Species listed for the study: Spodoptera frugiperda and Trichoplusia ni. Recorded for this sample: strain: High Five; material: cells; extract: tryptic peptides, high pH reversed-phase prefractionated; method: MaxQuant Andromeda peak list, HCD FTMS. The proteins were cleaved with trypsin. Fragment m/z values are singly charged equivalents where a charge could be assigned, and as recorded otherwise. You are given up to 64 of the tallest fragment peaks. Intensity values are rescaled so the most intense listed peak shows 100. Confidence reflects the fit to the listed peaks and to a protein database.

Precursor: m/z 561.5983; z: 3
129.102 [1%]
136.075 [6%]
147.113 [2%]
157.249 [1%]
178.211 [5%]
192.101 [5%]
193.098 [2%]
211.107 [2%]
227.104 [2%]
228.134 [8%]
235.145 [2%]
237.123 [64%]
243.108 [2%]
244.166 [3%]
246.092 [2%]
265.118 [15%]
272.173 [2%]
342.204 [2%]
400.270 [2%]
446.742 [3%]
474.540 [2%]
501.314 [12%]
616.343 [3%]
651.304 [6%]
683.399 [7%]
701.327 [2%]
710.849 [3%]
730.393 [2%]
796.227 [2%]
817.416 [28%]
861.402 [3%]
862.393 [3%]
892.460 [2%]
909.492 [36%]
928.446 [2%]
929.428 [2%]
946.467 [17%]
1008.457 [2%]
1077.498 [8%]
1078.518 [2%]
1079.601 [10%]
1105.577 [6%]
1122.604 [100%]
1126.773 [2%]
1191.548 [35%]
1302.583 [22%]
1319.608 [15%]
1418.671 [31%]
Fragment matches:
237.123 → a2
1191.548 → y10
1418.671 → y12
817.416 → y7
1302.583 → y11-NH3
946.467 → y8
1319.608 → y11
265.118 → b2
501.314 → y4
1077.498 → y9
228.134 → internal VQ
136.075 → immonium Y
651.304 → y11-H2O^2
616.343 → y5
244.166 → y2
730.393 → y6
243.108 → internal QN
928.446 → y8-H2O
929.428 → y8-NH3
701.327 → y12-NH3^2
246.092 → internal NM
400.270 → y3
147.113 → y1
129.102 → y1-H2O
Possible sequences:
* TYVQNMESNDTRPK (confidence 99%)
Modified residues: none | Formula: C69H111N21O26S | Mass error: +0.1 ppm | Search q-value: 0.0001 | From protein: RNA-binding protein 28 (LOC113500134, A0A7E5W7H9) | Protein positions: 105-118